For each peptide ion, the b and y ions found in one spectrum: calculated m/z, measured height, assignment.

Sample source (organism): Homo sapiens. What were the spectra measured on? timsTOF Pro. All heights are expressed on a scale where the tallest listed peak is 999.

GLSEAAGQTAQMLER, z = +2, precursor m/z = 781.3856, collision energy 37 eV
258.145 | 623 (b3)
417.246 | 611 (y3)
458.225 | 598 (b5)
529.262 | 999 (b6)
586.283 | 738 (b7)
676.345 | 325 (y5)
714.342 | 585 (b8)
747.382 | 604 (y6)
815.389 | 261 (b9)
848.429 | 445 (y7)
976.488 | 522 (y8)
1014.485 | 528 (b11)
1033.510 | 382 (y9)
1104.547 | 280 (y10)
1175.584 | 604 (y11)

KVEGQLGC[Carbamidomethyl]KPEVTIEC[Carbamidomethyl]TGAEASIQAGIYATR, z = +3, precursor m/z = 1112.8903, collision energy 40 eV
510.267 | 641 (y4)
540.296 | 782 (y10²⁺)
542.293 | 358 (b5)
623.351 | 899 (y5)
680.373 | 733 (y6)
713.872 | 166 (b13²⁺)
751.410 | 999 (y7)
879.468 | 616 (y8)
992.552 | 575 (y9)
1029.503 | 400 (b19²⁺)
1079.584 | 782 (y10)
1129.543 | 375 (b21²⁺)
1150.621 | 433 (y11)
1229.601 | 566 (b23²⁺)
1407.723 | 300 (y14)

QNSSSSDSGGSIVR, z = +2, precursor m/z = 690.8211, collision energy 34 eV
243.109 | 430 (b2)
675.378 | 463 (y7)
790.405 | 552 (y8)
877.437 | 390 (y9)
964.469 | 772 (y10)
1051.501 | 999 (y11)

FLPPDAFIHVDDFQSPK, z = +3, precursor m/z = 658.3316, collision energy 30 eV
331.198 | 477 (y3)
468.227 | 818 (y8²⁺)
606.325 | 666 (y5)
641.329 | 553 (b6)
702.351 | 295 (y12²⁺)
808.391 | 999 (y14²⁺)
836.378 | 643 (y7)
856.918 | 439 (y15²⁺)
935.447 | 825 (y8)
1072.506 | 833 (y9)

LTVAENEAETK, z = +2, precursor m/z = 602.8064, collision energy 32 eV
215.139 | 165 (b2)
248.160 | 262 (y2)
314.207 | 170 (b3)
377.203 | 564 (y3)
385.245 | 341 (b4)
448.240 | 294 (y4)
577.283 | 194 (y5)
628.330 | 239 (b6)
691.326 | 370 (y6)
757.373 | 141 (b7)
820.368 | 681 (y7)
828.410 | 84 (b8)
891.405 | 999 (y8)
957.452 | 43 (b9)
990.474 | 503 (y9)
1091.521 | 282 (y10)

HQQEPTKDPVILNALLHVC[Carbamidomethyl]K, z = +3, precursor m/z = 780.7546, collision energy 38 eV
266.125 | 424 (b2)
307.143 | 343 (y2)
482.728 | 417 (b8²⁺)
523.226 | 380 (b4)
531.254 | 313 (b9²⁺)
543.271 | 170 (y4)
580.788 | 999 (b10²⁺)
620.279 | 299 (b5)
637.330 | 225 (b11²⁺)
640.381 | 361 (y11²⁺)
656.355 | 376 (y5)
688.908 | 498 (y12²⁺)
693.872 | 376 (b12²⁺)
721.326 | 365 (b6)
769.439 | 383 (y6)
840.476 | 251 (y7)
849.421 | 133 (b7)
899.497 | 177 (b16²⁺)
954.519 | 420 (y8)
964.448 | 177 (b8)
1017.560 | 328 (b18²⁺)
1038.070 | 295 (y18²⁺)
1067.603 | 295 (y9)
1180.687 | 221 (y10)
1386.738 | 254 (b12)

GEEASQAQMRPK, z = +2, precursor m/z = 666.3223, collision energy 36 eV
316.114 | 394 (b3)
474.183 | 417 (b5)
531.307 | 417 (y4)
659.366 | 491 (y5)
730.403 | 999 (y6)
858.461 | 451 (y7)
945.493 | 303 (y8)
1088.479 | 280 (b10)
1145.573 | 280 (y10)

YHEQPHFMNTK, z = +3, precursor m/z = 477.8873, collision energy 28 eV
301.130 | 596 (b2)
362.203 | 313 (y3)
396.675 | 999 (b6²⁺)
430.172 | 323 (b3)
493.244 | 596 (y4)
558.231 | 515 (b4)
592.751 | 555 (b9²⁺)
640.312 | 363 (y5)
643.275 | 838 (b10²⁺)
777.371 | 842 (y6)
792.342 | 510 (b6)
874.424 | 227 (y7)
939.411 | 217 (b7)

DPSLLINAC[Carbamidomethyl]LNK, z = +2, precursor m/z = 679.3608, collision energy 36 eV
300.119 | 685 (b3)
413.203 | 564 (b4)
526.287 | 564 (b5)
534.270 | 657 (y4)
719.350 | 835 (y6)
832.435 | 999 (y7)
945.519 | 450 (y8)

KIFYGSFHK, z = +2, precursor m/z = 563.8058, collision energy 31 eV
431.240 | 873 (y3)
518.272 | 727 (y4)
575.294 | 776 (y5)
738.357 | 844 (y6)
885.425 | 999 (y7)
998.509 | 776 (y8)

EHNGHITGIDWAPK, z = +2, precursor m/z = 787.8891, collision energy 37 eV
244.166 | 999 (y2)
267.109 | 362 (b2)
501.282 | 384 (y4)
575.232 | 445 (b5)
616.309 | 549 (y5)
729.393 | 911 (y6)
786.414 | 428 (y7)
789.364 | 977 (b7)
887.462 | 384 (y8)
1000.546 | 379 (y9)
1194.627 | 472 (y11)

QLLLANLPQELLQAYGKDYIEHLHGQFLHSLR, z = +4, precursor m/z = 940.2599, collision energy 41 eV
242.150 | 999 (b2)
355.234 | 621 (b3)
375.235 | 649 (y3)
468.318 | 407 (b4)
539.355 | 514 (b5)
604.338 | 428 (y10²⁺)
766.482 | 514 (b7)
772.446 | 542 (y6)
957.526 | 164 (y8)
1094.585 | 564 (y9)
1107.066 | 414 (y18²⁺)
1142.585 | 606 (y19²⁺)
1206.614 | 720 (y20²⁺)
1207.652 | 571 (b21²⁺)
1319.698 | 185 (y22²⁺)

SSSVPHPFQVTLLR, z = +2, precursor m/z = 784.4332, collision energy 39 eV
502.335 | 493 (y4)
595.283 | 500 (b6)
601.403 | 311 (y5)
729.462 | 335 (y6)
839.405 | 341 (b8)
876.530 | 999 (y7)
973.583 | 688 (y8)
1110.642 | 177 (y9)
1207.695 | 165 (y10)